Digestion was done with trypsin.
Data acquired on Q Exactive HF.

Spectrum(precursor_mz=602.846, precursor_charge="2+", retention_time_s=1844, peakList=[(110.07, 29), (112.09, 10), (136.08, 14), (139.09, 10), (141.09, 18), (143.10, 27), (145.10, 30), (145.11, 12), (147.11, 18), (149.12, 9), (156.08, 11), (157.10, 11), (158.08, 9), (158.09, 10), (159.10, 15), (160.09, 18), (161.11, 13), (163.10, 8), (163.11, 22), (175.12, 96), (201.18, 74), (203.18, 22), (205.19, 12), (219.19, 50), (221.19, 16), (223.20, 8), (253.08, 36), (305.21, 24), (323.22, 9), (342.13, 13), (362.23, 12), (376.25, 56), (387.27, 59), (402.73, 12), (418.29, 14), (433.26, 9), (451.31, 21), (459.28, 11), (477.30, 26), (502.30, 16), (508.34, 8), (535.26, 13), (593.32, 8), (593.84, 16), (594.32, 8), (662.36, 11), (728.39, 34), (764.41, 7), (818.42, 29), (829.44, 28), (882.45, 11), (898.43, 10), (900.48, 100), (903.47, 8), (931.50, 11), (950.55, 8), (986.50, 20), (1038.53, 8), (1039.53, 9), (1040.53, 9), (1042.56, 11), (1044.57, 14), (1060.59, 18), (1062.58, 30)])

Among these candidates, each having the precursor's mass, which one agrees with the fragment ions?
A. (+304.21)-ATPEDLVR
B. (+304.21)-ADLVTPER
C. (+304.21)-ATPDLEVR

Answer: A
Looking at matched b and y ions, we get 9 for A, 3 for B and 6 for C.

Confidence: firm, 98%
Fragment assignments: y1 175.12, y3 387.27, y4 502.30, y6 728.39, y7 829.44, b1 376.25, b2 477.30, b5 818.42, b6 931.50, y1-NH3 158.09, b2-H2O 459.28, prec-H2O²⁺ 593.84, int PED 342.13, imm(R-NH3) 112.09